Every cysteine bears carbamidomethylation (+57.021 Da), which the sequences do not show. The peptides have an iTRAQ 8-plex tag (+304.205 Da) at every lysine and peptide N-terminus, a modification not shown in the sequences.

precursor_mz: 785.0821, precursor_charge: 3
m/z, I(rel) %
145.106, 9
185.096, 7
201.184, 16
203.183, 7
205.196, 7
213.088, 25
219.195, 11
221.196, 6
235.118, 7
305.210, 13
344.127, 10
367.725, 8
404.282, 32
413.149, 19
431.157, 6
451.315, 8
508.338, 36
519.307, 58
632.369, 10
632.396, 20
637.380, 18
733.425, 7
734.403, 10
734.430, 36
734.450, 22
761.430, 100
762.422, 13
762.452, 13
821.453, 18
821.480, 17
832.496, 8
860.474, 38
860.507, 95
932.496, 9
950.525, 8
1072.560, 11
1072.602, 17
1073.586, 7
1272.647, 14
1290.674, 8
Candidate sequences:
1. VDIEVPDMSIESPEGK - 99%
Matched intensity: 67%
Bonds covered: 13 of 15
Source protein: AHNAK nucleoprotein (AHNAK, A0ABI8ARF9)
Protein's organism: Felis catus
Precursor neutral mass: 2352.224 Da
Order taken from the database: P6-D7, M8-S9
Assigned peaks:
213.088: internal PD
344.127: internal PDM
367.725: y4++
404.282: b1+
431.157: internal PDMS
451.315: y1+
508.338: y2+
519.307: b2+
632.396: b3+
637.380: y3+
734.430: y4+
761.430: b4+
821.480: y5+
860.507: b5+
932.496: y6-H2O+
950.525: y6+
1072.602: b7+
1272.647: b9-H2O+
1290.674: b9+

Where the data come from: Sampled organism(s): Felis catus. Sample details: time: 7 days post-infection. The peptides come from proteins digested with trypsin. Acquisition was done on TripleTOF 5600.